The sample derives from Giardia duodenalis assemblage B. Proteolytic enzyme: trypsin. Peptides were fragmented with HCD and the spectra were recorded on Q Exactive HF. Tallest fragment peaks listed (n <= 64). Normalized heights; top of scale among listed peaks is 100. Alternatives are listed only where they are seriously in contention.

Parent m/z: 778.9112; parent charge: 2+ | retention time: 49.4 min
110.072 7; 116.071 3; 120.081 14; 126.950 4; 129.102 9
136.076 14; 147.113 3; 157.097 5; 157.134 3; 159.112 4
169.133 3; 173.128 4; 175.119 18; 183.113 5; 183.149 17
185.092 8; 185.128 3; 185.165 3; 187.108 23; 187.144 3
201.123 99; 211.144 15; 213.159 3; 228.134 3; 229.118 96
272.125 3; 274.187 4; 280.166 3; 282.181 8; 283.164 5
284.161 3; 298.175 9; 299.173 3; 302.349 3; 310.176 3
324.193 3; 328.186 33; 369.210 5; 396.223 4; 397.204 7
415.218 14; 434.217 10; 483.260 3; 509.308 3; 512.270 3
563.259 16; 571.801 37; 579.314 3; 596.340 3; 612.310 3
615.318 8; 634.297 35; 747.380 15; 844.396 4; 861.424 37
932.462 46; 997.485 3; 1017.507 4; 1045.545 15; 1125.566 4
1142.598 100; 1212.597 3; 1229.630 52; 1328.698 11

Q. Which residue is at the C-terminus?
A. Arginine, written R.

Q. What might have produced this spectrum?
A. DIVSPLANLAEC(+57.02)VR
Confidence: 0.99

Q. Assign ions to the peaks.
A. {"157.097": "int(SP-CO)", "157.134": "int(LA-CO)", "159.112": "int(VS-CO)", "175.119": "y1", "183.149": "int(PL-CO)", "185.092": "int(SP)", "185.128": "int(LA)", "185.165": "int(IV-CO)", "187.108": "int(VS)", "201.123": "a2", "211.144": "int(PL)", "213.159": "int(IV)", "228.134": "int(NL)", "229.118": "b2", "274.187": "y2", "280.166": "int(SPL-H2O)", "282.181": "int(PLA)", "284.161": "int(VSP)", "298.175": "int(SPL)", "299.173": "int(LAN)", "310.176": "b3-H2O", "328.186": "b3", "369.210": "int(SPLA)", "396.223": "int(PLAN)", "397.204": "b4-H2O", "415.218": "b4", "434.217": "y3", "509.308": "int(PLANL)", "512.270": "b5", "563.259": "y4", "571.801": "y10²⁺", "615.318": "y11²⁺", "634.297": "y5", "747.380": "y6", "844.396": "y7-NH3", "861.424": "y7", "932.462": "y8", "1045.545": "y9", "1125.566": "y10-NH3", "1142.598": "y10", "1212.597": "y11-NH3", "1229.630": "y11", "1328.698": "y12"}

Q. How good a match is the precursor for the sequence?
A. The computed m/z is 778.9087; the error is therefore +3.2 ppm.

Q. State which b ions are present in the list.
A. b2, b3, b4 and b5.

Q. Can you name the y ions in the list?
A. y1, y2, y3, y4, y5, y6, y7, y8, y9, y10, y11 and y12.

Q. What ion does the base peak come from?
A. Ion: y10. m/z: 1142.598. Corresponds to the last 10 residues (PLANLAECVR), charge 1+.